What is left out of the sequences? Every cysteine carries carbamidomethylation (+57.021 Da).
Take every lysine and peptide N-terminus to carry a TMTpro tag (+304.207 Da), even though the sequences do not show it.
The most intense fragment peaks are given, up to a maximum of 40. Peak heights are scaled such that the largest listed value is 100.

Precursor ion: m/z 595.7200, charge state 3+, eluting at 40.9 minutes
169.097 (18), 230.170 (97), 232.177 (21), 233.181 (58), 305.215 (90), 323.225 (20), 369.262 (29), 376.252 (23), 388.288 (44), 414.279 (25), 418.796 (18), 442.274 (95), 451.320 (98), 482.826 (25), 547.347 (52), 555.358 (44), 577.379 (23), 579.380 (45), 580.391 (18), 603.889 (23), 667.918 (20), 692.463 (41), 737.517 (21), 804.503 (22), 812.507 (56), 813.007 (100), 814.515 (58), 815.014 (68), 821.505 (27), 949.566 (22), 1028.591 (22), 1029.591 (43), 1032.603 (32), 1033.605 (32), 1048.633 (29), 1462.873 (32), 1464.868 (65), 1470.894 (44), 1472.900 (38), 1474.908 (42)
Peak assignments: cleaved tag = 305.215, b1++ = 369.262, b2++ = 418.796, y1 = 451.320, b3++ = 482.826, b4++ = 547.347, y2 = 579.380, b5++ = 603.889, b6++ = 667.918, y3 = 692.463, b1 = 737.517, y4 = 821.505, y5 = 949.566, y6 = 1048.633
Best match: KVQELQK
Estimated confidence: 99%
Modified residues: only the fixed ones; Elemental formula: C62[13C]21H144N14[15N]6O21; Precursor mass error: +2.2 ppm; Intensity explained: 32%; Cleavages seen: 6 of 6; From protein: Exocyst complex component 5 (EXOC5, O00471)

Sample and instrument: Sample conditions: organism: Homo sapiens; influenza A virus; strain: A549; material: cells; fraction: F14. Digestion: trypsin. Fragmentation | HCD.